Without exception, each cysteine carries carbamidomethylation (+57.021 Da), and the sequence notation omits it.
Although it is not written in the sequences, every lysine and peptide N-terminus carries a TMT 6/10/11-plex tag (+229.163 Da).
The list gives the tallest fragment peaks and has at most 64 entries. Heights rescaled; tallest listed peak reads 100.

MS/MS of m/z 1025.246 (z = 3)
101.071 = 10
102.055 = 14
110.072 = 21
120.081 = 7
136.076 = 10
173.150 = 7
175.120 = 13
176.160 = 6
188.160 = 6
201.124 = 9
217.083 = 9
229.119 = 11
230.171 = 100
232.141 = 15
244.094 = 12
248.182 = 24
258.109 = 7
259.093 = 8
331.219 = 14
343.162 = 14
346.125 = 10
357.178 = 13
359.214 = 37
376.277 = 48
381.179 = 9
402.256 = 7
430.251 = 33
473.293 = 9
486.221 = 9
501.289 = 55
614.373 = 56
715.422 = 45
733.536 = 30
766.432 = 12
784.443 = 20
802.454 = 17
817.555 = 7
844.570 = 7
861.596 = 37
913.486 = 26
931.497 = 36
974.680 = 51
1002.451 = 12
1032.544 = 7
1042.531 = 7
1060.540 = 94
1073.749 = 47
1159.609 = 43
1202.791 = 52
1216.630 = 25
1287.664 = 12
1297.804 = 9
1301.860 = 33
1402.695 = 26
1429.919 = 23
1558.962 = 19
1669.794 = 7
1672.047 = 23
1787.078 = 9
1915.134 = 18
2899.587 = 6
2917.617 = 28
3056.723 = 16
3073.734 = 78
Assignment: EAALTSEEVGADLEQVEVLQKK, 0.99
Chemical formula: C126[13C]12H232N29[15N]3O45
Bonds covered: 21 of 21
Neutral mass: 3072.716 Da
Interpreted peaks:
y1	376.277
y2	733.536
y3	861.596
y4	974.680
y5	1073.749
y6	1202.791
y7	1301.860
y8	1429.919
y9	1558.962
y10	1672.047
y11	1787.078
y13	1915.134
b1	359.214
b2	430.251
b3	501.289
b4	614.373
b5	715.422
b6	802.454
b7	931.497
b8	1060.540
b9	1159.609
b10	1216.630
b11	1287.664
b12	1402.695
y3-NH3	844.570
b6-H2O	784.443
b7-H2O	913.486
b8-H2O	1042.531
a1	331.219
a2	402.256
a3	473.293
a8	1032.544
precursor	3073.734
internal EV-CO	201.124
internal SE	217.083
internal EV	229.119
internal GAD	244.094
internal EQ	258.109
internal EE	259.093
internal VGAD	343.162
internal SEE	346.125
internal EQV	357.178
internal DLEQ	486.221
Q immonium	101.071
E immonium	102.055
whole tag	230.171

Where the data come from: The sample derives from Homo sapiens. Recorded for this sample: strain: iPSC line with NKX2-1 GFP and SFTPC tdTomato reporters; material: iPSC-derived alveolar epithelial type 2 cells; genotype: doxycycline-inducible KRAS G12D in AAVS1; extract: whole proteome; tmt mix: doxycycline vs vehicle. The protease used was trypsin. The data come from Q Exactive HF-X. Fragments with a clear isotope pattern were recalculated as singly charged ions.